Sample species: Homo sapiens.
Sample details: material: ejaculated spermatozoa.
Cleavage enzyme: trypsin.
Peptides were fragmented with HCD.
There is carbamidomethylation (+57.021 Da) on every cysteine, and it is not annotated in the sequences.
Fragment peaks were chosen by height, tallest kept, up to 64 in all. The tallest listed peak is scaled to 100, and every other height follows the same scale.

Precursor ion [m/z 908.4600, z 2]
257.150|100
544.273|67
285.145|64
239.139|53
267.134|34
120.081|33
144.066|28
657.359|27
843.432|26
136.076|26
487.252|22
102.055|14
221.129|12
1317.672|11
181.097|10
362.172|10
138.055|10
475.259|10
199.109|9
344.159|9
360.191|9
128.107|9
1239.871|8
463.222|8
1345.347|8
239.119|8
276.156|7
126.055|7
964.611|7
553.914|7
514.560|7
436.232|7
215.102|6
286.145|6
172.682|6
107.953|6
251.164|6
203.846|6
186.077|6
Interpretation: [+42.0106]-EIVDPTYLWIGPNEK
Estimated probability: 99%
Also possible: none
PTMs: acetylation on the N-terminus | Formula: C85H126N18O26 | Precursor error: -2.0 ppm | Share of listed intensity explained: 66% | Protein match: Zona pellucida-binding protein 2 (ZPBP2, Q6X784) | Position in protein: 64-78
Assignments:
257.150|100 "a2"
544.273|67 "y5"
285.145|64 "b2"
239.139|53 "unknown"
267.134|34 "b2-18"
120.081|33 "unknown"
144.066|28 "a1"
657.359|27 "y6"
843.432|26 "y7"
136.076|26 "immonium Y"
487.252|22 "y4"
102.055|14 "immonium E"
221.129|12 "unknown"
1317.672|11 "unknown"
181.097|10 "internal-PT-18"
362.172|10 "internal-PTY"
138.055|10 "unknown"
475.259|10 "internal-PTYL"
199.109|9 "internal-PT"
344.159|9 "internal-PTY-18"
360.191|9 "unknown"
128.107|9 "unknown"
1239.871|8 "unknown"
463.222|8 "unknown"
1345.347|8 "unknown"
239.119|8 "unknown"
276.156|7 "y2"
126.055|7 "unknown"
964.611|7 "unknown"
553.914|7 "unknown"
514.560|7 "unknown"
436.232|7 "unknown"
215.102|6 "internal-VD"
286.145|6 "unknown"
172.682|6 "unknown"
107.953|6 "unknown"
251.164|6 "unknown"
203.846|6 "unknown"
186.077|6 "unknown"